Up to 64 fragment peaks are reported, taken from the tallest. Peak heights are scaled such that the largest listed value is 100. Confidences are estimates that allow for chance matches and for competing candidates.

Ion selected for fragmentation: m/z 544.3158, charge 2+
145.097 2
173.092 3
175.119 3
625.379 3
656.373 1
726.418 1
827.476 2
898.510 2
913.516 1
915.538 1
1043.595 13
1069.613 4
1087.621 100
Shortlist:
1) TAATTPRITR 0.60
Observed mass: 1086.617 Da
Interpreted peaks:
m/z 145.097: a2
m/z 173.092: b2
m/z 175.119: y1
m/z 625.379: y5-NH3
m/z 726.418: y6-NH3
m/z 827.476: y7-NH3
m/z 898.510: y8-NH3
m/z 913.516: b9
m/z 915.538: y8
m/z 1087.621: p

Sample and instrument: Taxonomy: Homo sapiens. The sample: extract: MHC class I immunoprecipitated peptides. The peptides were not produced by a protease digestion step. MS used: orbitrap.